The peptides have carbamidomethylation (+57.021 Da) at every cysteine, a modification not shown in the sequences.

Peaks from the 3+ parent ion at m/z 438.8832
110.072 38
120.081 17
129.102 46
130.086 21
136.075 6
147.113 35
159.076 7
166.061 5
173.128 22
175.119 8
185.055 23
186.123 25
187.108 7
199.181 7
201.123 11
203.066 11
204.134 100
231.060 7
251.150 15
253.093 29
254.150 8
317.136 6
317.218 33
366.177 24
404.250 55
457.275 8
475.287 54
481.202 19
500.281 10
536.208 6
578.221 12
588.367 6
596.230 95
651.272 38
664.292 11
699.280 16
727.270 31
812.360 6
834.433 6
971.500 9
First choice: DDLHDMLASLGK, firm, 99%
Mods: none
Formula: C55H91N15O20S
Matched intensity: 83%
Species: Spodoptera frugiperda
Measured neutral mass: 1313.628 Da
Stretches of unproven order: none
Fragment matches: 110.072 imm H, 129.102 y1-H2O, 130.086 y1-NH3, 147.113 y1, 159.076 internal AS, 173.128 internal SL-CO, 186.123 y2-H2O, 187.108 y2-NH3, 201.123 internal SL, 203.066 a2, 204.134 y2, 231.060 b2, 251.150 internal LH, 253.093 internal HD, 317.218 y3, 366.177 internal DLH, 404.250 y4, 457.275 y5-H2O, 475.287 y5, 481.202 b4, 578.221 b5-H2O, 588.367 y6, 596.230 b5, 699.280 a6, 727.270 b6, 834.433 y8, 971.500 y9

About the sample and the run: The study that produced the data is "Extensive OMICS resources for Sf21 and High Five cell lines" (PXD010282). The study covers Spodoptera frugiperda and Trichoplusia ni. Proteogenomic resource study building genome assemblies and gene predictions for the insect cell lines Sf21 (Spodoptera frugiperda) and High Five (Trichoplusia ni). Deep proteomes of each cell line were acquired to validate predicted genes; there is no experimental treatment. Sample conditions: strain: Sf21; material: cells; extract: tryptic peptides, high pH reversed-phase prefractionated; method: MaxQuant Andromeda peak list, HCD FTMS. Proteins were proteolysed with trypsin. Fragments with a clear isotope pattern were recalculated as singly charged ions.